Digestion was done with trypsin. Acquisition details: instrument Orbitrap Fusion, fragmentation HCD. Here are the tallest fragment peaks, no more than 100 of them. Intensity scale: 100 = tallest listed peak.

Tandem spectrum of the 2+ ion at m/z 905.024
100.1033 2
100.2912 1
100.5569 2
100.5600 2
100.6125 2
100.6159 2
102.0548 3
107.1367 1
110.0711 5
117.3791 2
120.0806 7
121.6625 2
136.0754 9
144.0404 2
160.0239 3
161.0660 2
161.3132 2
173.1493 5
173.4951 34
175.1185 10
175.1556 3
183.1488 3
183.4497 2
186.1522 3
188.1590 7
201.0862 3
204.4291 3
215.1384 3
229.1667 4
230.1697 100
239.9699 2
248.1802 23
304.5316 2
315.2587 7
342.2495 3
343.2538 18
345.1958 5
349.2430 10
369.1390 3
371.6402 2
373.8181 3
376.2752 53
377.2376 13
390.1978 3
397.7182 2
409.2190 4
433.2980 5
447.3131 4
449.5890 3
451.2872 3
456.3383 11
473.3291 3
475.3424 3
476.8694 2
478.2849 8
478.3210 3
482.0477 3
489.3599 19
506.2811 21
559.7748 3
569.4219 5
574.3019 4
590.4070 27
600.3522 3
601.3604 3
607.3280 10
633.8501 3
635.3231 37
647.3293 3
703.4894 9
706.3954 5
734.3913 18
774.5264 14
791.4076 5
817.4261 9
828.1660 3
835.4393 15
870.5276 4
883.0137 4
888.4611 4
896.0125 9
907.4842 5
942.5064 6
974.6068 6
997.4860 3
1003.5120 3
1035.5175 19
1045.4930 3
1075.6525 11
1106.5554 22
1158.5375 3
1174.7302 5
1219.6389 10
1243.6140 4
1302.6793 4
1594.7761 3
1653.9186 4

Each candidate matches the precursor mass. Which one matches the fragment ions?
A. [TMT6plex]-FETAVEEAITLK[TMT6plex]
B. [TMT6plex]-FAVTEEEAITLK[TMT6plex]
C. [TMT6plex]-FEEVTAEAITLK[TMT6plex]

Chosen: C ([TMT6plex]-FEEVTAEAITLK[TMT6plex]). How many b and y ions does each candidate match? 11 for A, 9 for B and 16 for C.

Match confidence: 99%
Fragment assignments: 102.0548 imm(E); 120.0806 imm(F); 201.0862 AE internal; 215.1384 IT internal; 230.1697 intact tag; 349.2430 a1; 376.2752 y1; 377.2376 b1; 478.2849 a2; 489.3599 y2; 506.2811 b2; 590.4070 y3; 607.3280 a3; 635.3231 b3; 703.4894 y4; 706.3954 a4; 734.3913 b4; 774.5264 y5; 817.4261 b5-H2O; 835.4393 b5; 888.4611 b6-H2O; 896.0125 prec-H2O++; 974.6068 y7; 1035.5175 b7; 1075.6525 y8; 1106.5554 b8; 1174.7302 y9; 1219.6389 b9; 1302.6793 b10-H2O